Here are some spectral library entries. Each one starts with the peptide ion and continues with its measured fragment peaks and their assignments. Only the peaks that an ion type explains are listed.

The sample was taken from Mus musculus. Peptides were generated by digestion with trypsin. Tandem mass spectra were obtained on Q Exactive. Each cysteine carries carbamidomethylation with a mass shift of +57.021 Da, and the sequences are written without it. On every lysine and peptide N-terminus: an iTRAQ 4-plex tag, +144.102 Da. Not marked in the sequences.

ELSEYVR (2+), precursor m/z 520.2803
112.0870,45(Imm-R-NH3)  136.0760,304(Imm-Y)  145.1080,365(intact tag)  158.0920,164(y_1-NH3)
175.1190,917(y_1)  217.0820,73(internal SE)  235.1440,77(internal YV-CO)  246.1570,422(a_1)
257.1610,170(y_2-NH3)  263.1390,52(internal YV)  274.1520,597(b_1)  274.1860,78(y_2)
293.1130,38(internal EY)  312.1540,77(internal LSE-H2O)  330.1650,61(internal LSE)  359.2410,57(a_2)
380.1450,110(internal SEY)  387.2360,188(b_2)  420.2240,132(y_3-NH3)  437.2500,349(y_3)
446.2740,35(a_3)  456.2580,123(b_3-H2O)  474.2680,147(b_3)  479.2110,35(internal SEYV)
493.2290,36(internal LSEY)  511.2760,126(parent-H2O²⁺)  566.2940,99(y_4)  575.3160,73(a_4)
585.3010,173(b_4-H2O)  603.3110,674(b_4)  636.3010,35(y_5-NH3)  653.3260,528(y_5)
748.3970,46(y_6-H2O)  766.4150,999(y_6)  865.4410,52(b_6)
P(correct): 99%

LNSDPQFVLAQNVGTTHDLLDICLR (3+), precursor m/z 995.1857
101.0710,43(Imm-Q)  110.0710,167(Imm-H)  120.0810,346(Imm-F)  145.1080,153(intact tag)
175.1190,123(y_1)  200.1030,43(internal AQ)  226.1180,264(internal PQ)  230.1970,45(a_1)
243.1080,55(internal QN)  246.1260,42(internal IC-CO)  253.0930,54(internal HD)  258.1940,97(b_1)
274.1210,67(internal IC)  372.2370,51(b_2)  373.1870,170(internal PQF)  441.2590,78(b_3-H2O)
448.2340,76(y_3)  459.2680,61(b_3)  472.2550,77(internal PQFV)  556.2860,69(b_4-H2O)
561.3180,423(y_4)  574.2950,999(b_4)  676.3450,83(y_5)  789.4280,70(y_6)
799.4050,388(b_6)  902.5170,218(y_7)  918.4820,58(a_7)  946.4760,198(b_7)
1017.5400,160(y_8)  1045.5450,117(b_8)  1154.5980,87(y_9)  1413.7140,123(y_12)
P(correct): 99%

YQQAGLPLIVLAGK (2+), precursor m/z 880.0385
136.0760,98(Imm-Y)  145.1080,429(intact tag)  183.1490,223(internal LP-CO)  200.1030,44(internal QA)
211.1440,483(internal LP)  213.1600,65(internal IV)  257.1240,62(internal QQ)  268.1650,73(internal GLP)
280.1770,145(a_1)  291.2150,400(y_1)  308.1720,461(b_1)  324.2280,550(internal LPL)
339.2030,46(internal AGLP)  348.2360,789(y_2)  370.2080,44(internal QAGL)  381.2500,113(internal GLPL)
408.2370,79(a_2)  419.2730,787(y_3)  423.2960,288(internal PLIV)  436.2310,390(b_2)
532.3580,627(y_4)  536.2950,222(a_3)  536.3790,114(internal PLIVL)  564.2900,661(b_3)
607.3340,43(a_4)  618.3040,52(b_4-NH3)  631.4260,459(y_5)  635.3270,427(b_4)
675.3220,132(b_5-NH3)  692.3490,999(b_5)  744.5090,171(y_6)  777.4390,260(a_6)
788.4090,93(b_6-NH3)  805.4330,550(b_6)  857.5950,62(y_7)  954.6470,514(y_8)
1015.5710,114(b_8)  1124.7550,82(y_10)  1195.7880,59(y_11)
P(correct): 99%

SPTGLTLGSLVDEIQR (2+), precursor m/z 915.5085
145.1080,409(intact tag)  158.0920,60(y_1-NH3)  171.1130,111(internal GL)  175.1190,502(y_1)
181.0970,42(internal PT-H2O)  199.1080,80(internal PT)  204.1450,317(a_1)  215.1390,75(internal LT)
232.1410,463(b_1)  238.1180,142(internal PTG-H2O)  242.1500,49(internal IQ)  245.0760,59(internal DE)
254.1500,63(internal TGL-H2O)  256.1290,176(internal PTG)  272.1600,58(internal TGL)  286.1510,151(y_2-NH3)
303.1780,112(y_2)  344.1450,51(internal VDE)  357.2130,58(internal GSLV)  358.1610,49(internal DEI)
369.2140,97(internal PTGL)  402.2460,68(a_3)  412.2310,67(b_3-H2O)  416.2610,281(y_3)
430.2410,151(b_3)  469.2530,68(b_4-H2O)  487.2630,319(b_4)  527.2930,83(y_4-H2O)
528.2780,43(y_4-NH3)  545.3040,999(y_4)  572.3530,158(a_5)  600.3480,207(b_5)
643.3040,66(y_5-NH3)  660.3300,135(y_5)  683.3840,215(b_6-H2O)  701.3960,77(b_6)
759.3990,84(y_6)  872.4820,94(y_7)  940.5240,63(b_9-H2O)  959.5150,142(y_8)
1016.5360,520(y_9)  1129.6210,282(y_10)  1230.6670,366(y_11)  1343.7531,116(y_12)
1400.7750,197(y_13)  1501.8210,115(y_14)  1598.8750,334(y_15)
P(correct): 99%